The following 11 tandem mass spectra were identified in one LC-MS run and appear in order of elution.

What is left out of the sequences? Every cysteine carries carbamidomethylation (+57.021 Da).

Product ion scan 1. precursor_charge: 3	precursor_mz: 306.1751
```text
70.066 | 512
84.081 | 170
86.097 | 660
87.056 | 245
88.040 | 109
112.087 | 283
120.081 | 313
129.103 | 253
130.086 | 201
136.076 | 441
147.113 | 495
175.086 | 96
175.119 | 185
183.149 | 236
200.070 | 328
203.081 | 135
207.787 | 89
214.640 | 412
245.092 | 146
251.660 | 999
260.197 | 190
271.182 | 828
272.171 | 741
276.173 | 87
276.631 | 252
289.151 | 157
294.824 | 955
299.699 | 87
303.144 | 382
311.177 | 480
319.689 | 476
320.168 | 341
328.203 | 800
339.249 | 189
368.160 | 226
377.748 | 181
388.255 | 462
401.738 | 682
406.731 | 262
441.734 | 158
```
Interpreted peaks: immonium P = 70.066, immonium L/I = 86.097, a1 = 87.056, immonium R-NH3 = 112.087, immonium F = 120.081, y1 = 175.119, y3++ = 214.640, b2-NH3 = 245.092, y4++ = 271.182, y2 = 272.171, y5-NH3++ = 319.689, y5++ = 328.203, y6++ = 401.738
Peptide call: NFNIRPR
Estimated probability: 0.99
Source protein: Lysosomal Pro-X carboxypeptidase (PSYICH_LOCUS5281, A0A9P0CR01)
Location: 375-381
Species: Psylliodes chrysocephalus

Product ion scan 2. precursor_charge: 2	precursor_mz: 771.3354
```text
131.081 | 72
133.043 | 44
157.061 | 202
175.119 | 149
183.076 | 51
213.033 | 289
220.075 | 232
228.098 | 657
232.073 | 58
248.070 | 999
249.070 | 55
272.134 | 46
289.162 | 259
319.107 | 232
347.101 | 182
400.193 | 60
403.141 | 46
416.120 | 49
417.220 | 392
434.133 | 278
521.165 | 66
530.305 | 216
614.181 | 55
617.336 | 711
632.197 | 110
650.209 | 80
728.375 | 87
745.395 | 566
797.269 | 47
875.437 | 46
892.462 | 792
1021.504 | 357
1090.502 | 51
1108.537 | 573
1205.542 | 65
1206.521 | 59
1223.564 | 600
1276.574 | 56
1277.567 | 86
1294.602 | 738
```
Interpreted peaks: immonium C(cam) = 133.043, y1 = 175.119, a2 = 220.075, int. CA = 232.073, b2 = 248.070, y2-NH3 = 272.134, y2 = 289.162, b3 = 319.107, int. CAD = 347.101, y3-NH3 = 400.193, b4-H2O = 416.120, y3 = 417.220, b4 = 434.133, b5 = 521.165, y4 = 530.305, y5 = 617.336, b6-H2O = 632.197, b6 = 650.209, y6 = 745.395, b7 = 797.269, y7-NH3 = 875.437, y7 = 892.462, y8 = 1021.504, y9 = 1108.537, y10 = 1223.564, y11-NH3 = 1277.567, y11 = 1294.602
Peptide call: SCADSEFQSLQNR
Estimated probability: 0.99
Source protein: Phosphoribosylformylglycinamidine synthase (PSYICH_LOCUS4758, A0A9P0CKA6)
Location: 740-752
Species: Psylliodes chrysocephalus

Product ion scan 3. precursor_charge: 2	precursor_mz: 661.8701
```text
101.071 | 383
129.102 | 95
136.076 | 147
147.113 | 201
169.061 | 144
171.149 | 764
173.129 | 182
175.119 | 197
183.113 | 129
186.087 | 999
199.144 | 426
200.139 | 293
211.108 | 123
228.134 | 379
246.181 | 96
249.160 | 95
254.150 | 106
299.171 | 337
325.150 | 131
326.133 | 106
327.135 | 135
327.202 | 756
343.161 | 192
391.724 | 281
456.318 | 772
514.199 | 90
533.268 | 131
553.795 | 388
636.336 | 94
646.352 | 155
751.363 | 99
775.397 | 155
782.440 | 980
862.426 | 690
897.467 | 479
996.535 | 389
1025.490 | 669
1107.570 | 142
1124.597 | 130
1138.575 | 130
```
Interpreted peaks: immonium Q = 101.071, y1-H2O = 129.102, y1 = 147.113, a2 = 171.149, b2 = 199.144, int. VQ-CO = 200.139, int. VQ = 228.134, y2 = 246.181, b3 = 327.202, int. QVD = 343.161, y7++ = 391.724, y4 = 456.318, y10-H2O++ = 553.795, int. PNDPLV = 636.336, y7 = 782.440, y8 = 897.467, y9 = 996.535, y10-NH3 = 1107.570, y10 = 1124.597
Peptide call: VVQVDPNDPLVK
Estimated probability: 0.99
Source protein: Moesin/ezrin/radixin homolog 1 (PSYICH_LOCUS12471, A0A9P0D1A4)
Location: 2230-2241
Species: Psylliodes chrysocephalus

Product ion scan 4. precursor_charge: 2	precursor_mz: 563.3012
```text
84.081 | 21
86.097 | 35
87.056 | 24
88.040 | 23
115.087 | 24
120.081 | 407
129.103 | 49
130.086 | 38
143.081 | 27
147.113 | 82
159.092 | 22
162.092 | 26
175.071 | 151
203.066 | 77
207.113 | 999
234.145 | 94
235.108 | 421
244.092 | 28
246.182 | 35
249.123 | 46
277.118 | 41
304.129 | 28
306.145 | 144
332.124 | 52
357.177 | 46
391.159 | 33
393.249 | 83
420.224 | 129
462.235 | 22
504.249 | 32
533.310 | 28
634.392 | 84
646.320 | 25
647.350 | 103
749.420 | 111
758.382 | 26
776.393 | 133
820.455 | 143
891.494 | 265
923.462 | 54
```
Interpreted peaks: immonium K-NH3 = 84.081, immonium L/I = 86.097, immonium D = 88.040, int. AA-CO = 115.087, immonium F = 120.081, y1-H2O = 129.103, y1-NH3 = 130.086, int. AA = 143.081, y1 = 147.113, a2 = 207.113, b2 = 235.108, int. DAG = 244.092, y2 = 246.182, b3 = 306.145, int. DAGL = 357.177, y3 = 393.249, y6 = 634.392, y7 = 749.420, y8 = 820.455, y9 = 891.494
Peptide call: SFAADAGLFVK
Estimated probability: 0.99
Source protein: Fructose-bisphosphate aldolase (PSYICH_LOCUS3347, A0A9P0G8W3)
Location: 350-360
Species: Psylliodes chrysocephalus
Likely co-fragmented peptide: DSFENIWSK/2 at m/z 563.26, with b2 = 203.066, y2 = 234.145, y3 = 420.224, y4 = 533.310, y5 = 647.350, y6 = 776.393, y7 = 923.462

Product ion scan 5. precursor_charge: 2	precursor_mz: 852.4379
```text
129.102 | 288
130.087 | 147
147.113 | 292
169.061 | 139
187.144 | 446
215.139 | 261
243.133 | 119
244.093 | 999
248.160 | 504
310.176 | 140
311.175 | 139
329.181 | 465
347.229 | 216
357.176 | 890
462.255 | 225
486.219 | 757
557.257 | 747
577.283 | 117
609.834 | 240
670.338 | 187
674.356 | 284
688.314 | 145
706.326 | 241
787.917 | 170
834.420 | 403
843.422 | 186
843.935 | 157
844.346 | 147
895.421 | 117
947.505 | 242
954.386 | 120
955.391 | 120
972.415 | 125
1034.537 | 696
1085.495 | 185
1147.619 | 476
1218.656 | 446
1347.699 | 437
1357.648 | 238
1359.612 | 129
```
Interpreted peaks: y1-H2O = 129.102, y1-NH3 = 130.087, y1 = 147.113, b2-H2O = 169.061, int. IE-CO = 215.139, int. IE = 243.133, b3 = 244.093, y2 = 248.160, a4 = 329.181, y3 = 347.229, b4 = 357.176, y4 = 462.255, b5 = 486.219, b6 = 557.257, y5 = 577.283, y11++ = 609.834, b7 = 670.338, y12++ = 674.356, y6-H2O = 688.314, y6 = 706.326, y15++ = 787.917, y7 = 834.420, y8 = 947.505, y9 = 1034.537, y10 = 1147.619, y11 = 1218.656, y12 = 1347.699, b13 = 1357.648
Peptide call: (+42.01)-SGGIEALSLKEDDVTK
Estimated probability: 0.99
Source protein: Small ribosomal subunit protein uS2 (PSYICH_LOCUS10625, A0A9P0GHB9)
Location: 2-17
Species: Psylliodes chrysocephalus

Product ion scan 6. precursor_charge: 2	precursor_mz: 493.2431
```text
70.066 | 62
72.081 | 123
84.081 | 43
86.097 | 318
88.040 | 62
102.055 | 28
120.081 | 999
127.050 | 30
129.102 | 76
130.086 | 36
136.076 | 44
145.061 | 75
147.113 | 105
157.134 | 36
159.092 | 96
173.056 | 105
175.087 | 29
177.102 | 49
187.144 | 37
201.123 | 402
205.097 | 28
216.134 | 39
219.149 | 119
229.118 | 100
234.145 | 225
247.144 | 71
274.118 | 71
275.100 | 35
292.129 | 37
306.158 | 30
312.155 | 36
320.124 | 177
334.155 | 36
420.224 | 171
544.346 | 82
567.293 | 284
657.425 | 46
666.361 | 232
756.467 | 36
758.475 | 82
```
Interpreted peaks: immonium V = 72.081, immonium K-NH3 = 84.081, a1 = 88.040, immonium F = 120.081, y1-H2O = 129.102, y1-NH3 = 130.086, a2 = 145.061, y1 = 147.113, immonium W = 159.092, b2 = 173.056, int. GF-CO = 177.102, int. GF = 205.097, y2-H2O = 216.134, int. FV-CO = 219.149, y2 = 234.145, int. FV = 247.144, int. WS = 274.118, a3 = 292.129, int. FW-CO = 306.158, b3 = 320.124, int. FW = 334.155, y3 = 420.224, y4 = 567.293, y5 = 666.361
Peptide call: DGFVFWSK
Estimated probability: 0.99
Source protein: Reelin domain-containing protein (PSYICH_LOCUS9576, A0A9P0CTB3)
Location: 145-152
Species: Psylliodes chrysocephalus

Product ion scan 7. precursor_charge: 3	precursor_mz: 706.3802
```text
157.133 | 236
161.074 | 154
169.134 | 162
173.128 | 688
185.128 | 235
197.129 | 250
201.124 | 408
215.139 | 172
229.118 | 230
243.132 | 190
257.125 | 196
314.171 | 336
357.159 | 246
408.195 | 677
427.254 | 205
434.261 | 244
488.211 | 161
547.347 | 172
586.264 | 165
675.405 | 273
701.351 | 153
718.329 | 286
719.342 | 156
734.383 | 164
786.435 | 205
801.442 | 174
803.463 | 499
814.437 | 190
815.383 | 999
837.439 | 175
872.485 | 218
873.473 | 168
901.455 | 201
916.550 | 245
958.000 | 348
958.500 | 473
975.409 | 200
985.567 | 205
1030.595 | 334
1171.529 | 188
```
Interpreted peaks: a2 = 161.074, y4 = 434.261, y5 = 547.347, y6 = 675.405, y7-NH3 = 786.435, y7 = 803.463, y8 = 916.550, y9 = 1030.595
Peptide call: GMQQIDLTSLNIQQLSSLK
Estimated probability: 0.90
Source protein: Prefoldin subunit 5 (PSYICH_LOCUS13999, A0A9P0D9X1)
Location: 11-29
Species: Psylliodes chrysocephalus

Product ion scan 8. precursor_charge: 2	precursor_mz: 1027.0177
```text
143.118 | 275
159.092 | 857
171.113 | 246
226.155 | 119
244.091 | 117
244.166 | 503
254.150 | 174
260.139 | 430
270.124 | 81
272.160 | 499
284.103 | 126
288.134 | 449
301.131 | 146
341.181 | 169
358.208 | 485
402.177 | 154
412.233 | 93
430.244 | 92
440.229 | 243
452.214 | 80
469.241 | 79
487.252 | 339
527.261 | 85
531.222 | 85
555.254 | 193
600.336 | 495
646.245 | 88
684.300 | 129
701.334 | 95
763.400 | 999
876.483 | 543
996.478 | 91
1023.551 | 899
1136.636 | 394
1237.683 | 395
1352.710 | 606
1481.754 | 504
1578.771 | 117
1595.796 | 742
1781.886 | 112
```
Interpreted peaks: a2 = 143.118, immonium W = 159.092, b2 = 171.113, y2-H2O = 226.155, int. NE = 244.091, y2 = 244.166, b3-H2O = 254.150, int. TW-CO = 260.139, int. TW-H2O = 270.124, b3 = 272.160, int. TW = 288.134, int. WN = 301.131, y3-NH3 = 341.181, y3 = 358.208, int. TWN = 402.177, b4-H2O = 440.229, y4-H2O = 469.241, y4 = 487.252, int. TWNE = 531.222, b5-NH3 = 555.254, y5 = 600.336, b6-NH3 = 684.300, y6 = 763.400, y7 = 876.483, y8 = 1023.551, y9 = 1136.636, y10 = 1237.683, y11 = 1352.710, y12 = 1481.754, y13-NH3 = 1578.771, y13 = 1595.796, y14 = 1781.886
Peptide call: GITWNEDTLFIYLENPK
Estimated probability: 0.99
Source protein: Cytochrome c domain-containing protein (PSYICH_LOCUS1919, A0A9P0CIY4)
Location: 61-77
Species: Psylliodes chrysocephalus

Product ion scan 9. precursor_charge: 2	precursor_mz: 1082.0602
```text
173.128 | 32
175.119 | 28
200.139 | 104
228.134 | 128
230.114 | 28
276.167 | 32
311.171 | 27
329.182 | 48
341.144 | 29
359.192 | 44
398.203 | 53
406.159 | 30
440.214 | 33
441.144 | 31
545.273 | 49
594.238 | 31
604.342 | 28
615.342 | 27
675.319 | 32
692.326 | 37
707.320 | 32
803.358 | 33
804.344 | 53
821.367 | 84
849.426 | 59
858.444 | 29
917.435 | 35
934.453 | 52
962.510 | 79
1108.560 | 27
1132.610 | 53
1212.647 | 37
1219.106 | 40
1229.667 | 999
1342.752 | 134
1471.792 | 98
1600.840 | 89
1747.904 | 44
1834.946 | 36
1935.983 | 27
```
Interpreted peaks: y1 = 175.119, a2 = 200.139, b2 = 228.134, y2 = 276.167, b3-H2O = 311.171, b3 = 329.182, b4-H2O = 398.203, int. FEE = 406.159, b5-H2O = 545.273, y5 = 604.342, y11++ = 615.342, b6 = 692.326, b7-H2O = 803.358, b7-NH3 = 804.344, b7 = 821.367, y7 = 849.426, b8 = 934.453, y8 = 962.510, y10 = 1132.610, y11-NH3 = 1212.647, y11 = 1229.667, y12 = 1342.752, y13 = 1471.792, y14 = 1600.840, y15 = 1747.904, y16 = 1834.946, y17 = 1935.983
Peptide call: NITSFEELPGLLNMTNITR
Estimated probability: 0.99
Source protein: Disease resistance R13L4/SHOC-2-like LRR domain-containing protein (PSYICH_LOCUS2098, A0A9P0CJR2)
Location: 25-43
Species: Psylliodes chrysocephalus

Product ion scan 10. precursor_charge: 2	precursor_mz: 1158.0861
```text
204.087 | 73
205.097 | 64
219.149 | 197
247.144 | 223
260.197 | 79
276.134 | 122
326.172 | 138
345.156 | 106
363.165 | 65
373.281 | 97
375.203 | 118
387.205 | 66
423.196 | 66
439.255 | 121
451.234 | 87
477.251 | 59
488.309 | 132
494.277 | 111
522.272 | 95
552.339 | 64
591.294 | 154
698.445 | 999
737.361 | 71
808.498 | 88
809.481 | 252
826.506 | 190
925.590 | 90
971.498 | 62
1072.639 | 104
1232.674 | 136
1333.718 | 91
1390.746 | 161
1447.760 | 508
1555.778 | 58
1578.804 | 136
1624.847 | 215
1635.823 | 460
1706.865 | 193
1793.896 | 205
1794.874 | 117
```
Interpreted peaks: int. FG = 205.097, a2 = 219.149, b2 = 247.144, y2 = 260.197, int. FGA = 276.134, int. PLD = 326.172, int. FGAS = 363.165, y3 = 373.281, int. FVQ = 375.203, int. PLDL = 439.255, b4 = 451.234, y4 = 488.309, a5 = 494.277, b5 = 522.272, int. PLDLL = 552.339, b6-H2O = 591.294, y6 = 698.445, b8 = 737.361, y7-H2O = 808.498, y7-NH3 = 809.481, y7 = 826.506, y9 = 1072.639, y10 = 1232.674, y11 = 1333.718, y12 = 1390.746, y13 = 1447.760, y14 = 1578.804, y15 = 1635.823, y16 = 1706.865, y17 = 1793.896
Peptide call: FVFGASAGMGGTCFVQPLDLLK
Estimated probability: 0.99
Source protein: Mitochondrial 2-oxoglutarate/malate carrier protein (PSYICH_LOCUS2028, A0A9P0CAR4)
Location: 13-34
Species: Psylliodes chrysocephalus

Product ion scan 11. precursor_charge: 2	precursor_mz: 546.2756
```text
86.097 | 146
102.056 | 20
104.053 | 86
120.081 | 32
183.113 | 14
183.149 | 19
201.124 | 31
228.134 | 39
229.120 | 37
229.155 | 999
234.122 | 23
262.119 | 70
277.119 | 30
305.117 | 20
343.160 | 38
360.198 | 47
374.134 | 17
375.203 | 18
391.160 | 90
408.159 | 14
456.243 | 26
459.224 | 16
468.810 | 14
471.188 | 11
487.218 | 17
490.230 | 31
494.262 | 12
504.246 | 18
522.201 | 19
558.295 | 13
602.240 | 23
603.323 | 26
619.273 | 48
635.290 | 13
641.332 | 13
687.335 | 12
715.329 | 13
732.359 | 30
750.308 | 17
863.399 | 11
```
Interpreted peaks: immonium L/I = 86.097, immonium E = 102.056, immonium M = 104.053, immonium F = 120.081, a2 = 201.124, int. IN = 228.134, b2 = 229.120, y2 = 229.155, int. NF = 262.119, int. FE = 277.119, int. DIN = 343.160, y3 = 360.198, int. INF = 375.203, int. NFE = 391.160, int. FEM = 408.159, b4 = 456.243, int. DINF = 490.230, int. INFE = 504.246, int. NFEM = 522.201, b5 = 603.323, b6-NH3 = 715.329, b6 = 732.359, b7 = 863.399
Peptide call: LDINFEMPL
Estimated probability: 0.99
Source protein: Succinate--CoA ligase [ADP-forming] subunit beta, mitochondrial (PSYICH_LOCUS8601, A0A9P0CZ46)
Location: 438-446
Species: Psylliodes chrysocephalus

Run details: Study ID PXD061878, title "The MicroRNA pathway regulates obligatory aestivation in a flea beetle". The sample comes from Psylliodes chrysocephalus. Conditions of this sample: material: whole body, adult females (pool of 4). enzyme=trypsin. Recorded with HCD fragmentation (instrument: Q Exactive).